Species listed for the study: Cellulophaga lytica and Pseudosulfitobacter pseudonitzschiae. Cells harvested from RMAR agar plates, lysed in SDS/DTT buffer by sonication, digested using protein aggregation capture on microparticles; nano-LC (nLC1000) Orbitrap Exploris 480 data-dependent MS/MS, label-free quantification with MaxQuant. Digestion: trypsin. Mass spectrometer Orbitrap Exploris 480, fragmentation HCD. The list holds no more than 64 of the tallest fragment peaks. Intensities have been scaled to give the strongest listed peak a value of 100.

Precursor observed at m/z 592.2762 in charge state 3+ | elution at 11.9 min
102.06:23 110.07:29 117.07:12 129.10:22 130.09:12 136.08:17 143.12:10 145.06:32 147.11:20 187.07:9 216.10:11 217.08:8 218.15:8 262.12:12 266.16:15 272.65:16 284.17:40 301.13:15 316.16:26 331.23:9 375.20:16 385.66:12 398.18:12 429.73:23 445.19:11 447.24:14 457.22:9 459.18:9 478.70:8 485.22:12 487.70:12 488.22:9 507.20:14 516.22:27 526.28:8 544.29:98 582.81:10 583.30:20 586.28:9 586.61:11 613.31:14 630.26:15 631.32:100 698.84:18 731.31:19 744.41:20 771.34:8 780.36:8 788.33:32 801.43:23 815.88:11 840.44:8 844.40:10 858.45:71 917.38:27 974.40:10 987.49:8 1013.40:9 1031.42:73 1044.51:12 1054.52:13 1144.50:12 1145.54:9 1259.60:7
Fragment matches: y1 +K (147.11); y2 +H (284.17); y3 +Y (447.24); y4 +P (544.29); y4^2 (272.65); y5 +S (631.32); y5^2 (316.16); y6 +L (744.41); y7 +G (801.43); y8 +G (858.45); y8^2 (429.73); y9 +E (987.49); y10 +G (1044.51); y12 +NT (1259.60); y13^2 +H (698.84); y14^2 +Y (780.36); y15^2 +A (815.88); y16^2 +G (844.40); b2 +SG (145.06); b3 +A (216.10); b5 +YH (516.22); b6 +N (630.26); b7 +T (731.31); b8 +G (788.33); b9 +E (917.38); b9^2 (459.18); b10 +G (974.40); b10^2 (487.70); b11 +G (1031.42); b12 +L (1144.50); y1-H2O (129.10); y1-NH3 (130.09); y2-H2O (266.16); y4-H2O (526.28); y5-H2O (613.31); y8-H2O (840.44); b8-H2O^2 (385.66); b10-H2O^2 (478.70); b11-H2O (1013.40); b11-H2O^2 (507.20); a2 (117.07); prec-H2O^3 (586.28); prec-NH3^3 (586.61); int GE (187.07); int YH (301.13); int PYH (398.18); imm. E (102.06); imm. H (110.07); imm. Y (136.08)
Ranked matches:
1. SGAYHNTGEGGLSPYHK (confidence 99%)
PTMs: none | Calculated mass: 1773.8071 Da | Error: -0.2 ppm | Matched intensity: 87% | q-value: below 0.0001 | Protein match: Glutamate synthase (NADPH) (Celly_2768, F0RB08) | Position in protein: 176-192